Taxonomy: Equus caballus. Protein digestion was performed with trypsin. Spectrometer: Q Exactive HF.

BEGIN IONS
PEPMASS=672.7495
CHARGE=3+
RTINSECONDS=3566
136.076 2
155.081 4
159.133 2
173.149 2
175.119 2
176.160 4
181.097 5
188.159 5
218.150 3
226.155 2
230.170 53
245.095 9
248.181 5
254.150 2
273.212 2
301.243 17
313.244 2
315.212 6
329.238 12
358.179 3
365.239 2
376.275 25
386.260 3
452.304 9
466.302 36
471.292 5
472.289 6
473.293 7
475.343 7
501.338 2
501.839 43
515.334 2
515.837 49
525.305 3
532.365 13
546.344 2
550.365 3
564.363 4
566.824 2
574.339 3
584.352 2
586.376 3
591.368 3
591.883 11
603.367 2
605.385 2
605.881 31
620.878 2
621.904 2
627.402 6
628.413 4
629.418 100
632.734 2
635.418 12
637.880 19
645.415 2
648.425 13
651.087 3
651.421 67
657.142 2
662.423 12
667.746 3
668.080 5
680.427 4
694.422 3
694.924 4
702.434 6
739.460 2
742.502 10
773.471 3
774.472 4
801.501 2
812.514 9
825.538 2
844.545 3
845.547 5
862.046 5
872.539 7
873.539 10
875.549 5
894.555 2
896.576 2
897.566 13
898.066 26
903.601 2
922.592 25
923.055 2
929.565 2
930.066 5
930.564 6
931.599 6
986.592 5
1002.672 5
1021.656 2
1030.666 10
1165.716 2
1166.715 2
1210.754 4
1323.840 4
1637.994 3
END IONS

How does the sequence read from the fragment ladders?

The neutral mass of the precursor (m/z 672.7495, 3+) is 2015.227 Da.

Reading the y ions from the C-terminus, with water plus a proton (19.018) as the start:
y1 376.275: +357.257 = K(+229.16)
y2 475.343: +99.068 = V
y3 532.365: +57.022 = G
y4 629.418: +97.053 = P
y5 742.502: +113.084 = L/I
y7 986.592: +244.090 = tentatively M(+15.99) + P, order unknown
Difference between MH+ and the last y ion: 1029.64 = a gap (residues unknown)

Start at 1.007 (a proton) and follow the b series from the N-terminus:
b1 329.238: +328.231 = V with the terminal +229.16
b2 386.260: +57.022 = G
b3 473.293: +87.033 = S
b4 574.339: +101.046 = T
b5 931.599: +357.260 = K(+229.16)
b6 1030.666: +99.067 = V

Result: [+229.1629]-VGSTK[+229.1629]V{244.090}LPGVK[+229.1629], incomplete where a mass is shown. L = Leu or Ile.

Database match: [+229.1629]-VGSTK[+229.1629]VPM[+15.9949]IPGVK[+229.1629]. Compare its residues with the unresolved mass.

244.090 Da is PM[+15.9949], whose residues add up to 244.088.
Total: 2015.242 Da calculated, 2015.227 Da from the precursor.

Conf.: secure, 99%
Interpreted peaks: {"376.275": "y(1)", "475.343": "y(2)", "532.365": "y(3)", "629.418": "y(4)", "315.212": "y(4)++", "742.502": "y(5)", "986.592": "y(7)", "329.238": "b(1)", "386.260": "b(2)", "473.293": "b(3)", "574.339": "b(4)", "931.599": "b(5)", "466.302": "b(5)++", "1030.666": "b(6)", "515.837": "b(6)++", "564.363": "b(7)++", "637.880": "b(8)++", "694.422": "b(9)++", "515.334": "y(3)-NH3", "825.538": "y(6)-CH4SO", "922.592": "y(7)-CH4SO", "1021.656": "y(8)-CH4SO", "1210.754": "b(8)-CH4SO", "1323.840": "b(9)-CH4SO", "301.243": "a(1)", "546.344": "a(4)", "903.601": "a(5)", "1002.672": "a(6)", "651.421": "prec-CH4SO+++", "254.150": "int PGV", "358.179": "int PM[+15.9949]I", "603.367": "int GSTK[+229.1629]", "645.415": "int STK[+229.1629]V", "230.170": "intact tag", "694.924": "b(9)++ M+1"}